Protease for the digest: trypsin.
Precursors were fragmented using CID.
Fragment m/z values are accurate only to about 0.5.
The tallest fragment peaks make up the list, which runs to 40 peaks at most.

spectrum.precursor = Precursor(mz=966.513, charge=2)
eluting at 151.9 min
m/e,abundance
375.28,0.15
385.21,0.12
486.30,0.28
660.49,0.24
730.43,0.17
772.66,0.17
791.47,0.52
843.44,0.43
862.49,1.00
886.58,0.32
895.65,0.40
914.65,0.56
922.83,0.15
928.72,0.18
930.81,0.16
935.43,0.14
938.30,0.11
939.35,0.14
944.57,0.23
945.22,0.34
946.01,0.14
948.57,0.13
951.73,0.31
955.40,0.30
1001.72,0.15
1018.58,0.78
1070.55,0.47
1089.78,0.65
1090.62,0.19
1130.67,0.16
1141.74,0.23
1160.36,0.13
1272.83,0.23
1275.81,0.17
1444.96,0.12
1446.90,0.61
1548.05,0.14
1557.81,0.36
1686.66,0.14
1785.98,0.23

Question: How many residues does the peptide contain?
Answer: Its length is 18 residues.

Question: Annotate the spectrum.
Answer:
375.28 → y3
660.49 → y6
791.47 → y7
862.49 → y8
1018.58 → y10
1089.78 → y11
1446.90 → y14
1548.05 → y15
895.65 → y17^2
385.21 → b3
486.30 → b4
730.43 → b6
843.44 → b7
914.65 → b8
1070.55 → b10
1141.74 → b11
1272.83 → b12
1444.96 → b14
1557.81 → b15
1686.66 → b16
1785.98 → b17
944.57 → y9-NH3
886.58 → a8 or y17-H2O^2
1090.62 → y11 isotope

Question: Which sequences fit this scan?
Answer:
1) [+43.0058]-VIETPFIAGVAMDGIEVK: good

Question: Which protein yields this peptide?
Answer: Flotillin-like protein FloA (floA, P54466), residues 132 to 149.

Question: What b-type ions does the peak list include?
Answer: b3, b4, b6, b7, b8, b10, b11, b12, b14, b15, b16 and b17.

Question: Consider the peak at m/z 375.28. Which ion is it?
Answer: The peak at m/z 375.28 is the ion y3, which here means the last 3 residues (EVK), charge 1+.

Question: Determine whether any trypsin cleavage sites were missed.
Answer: Missed cleavages: none.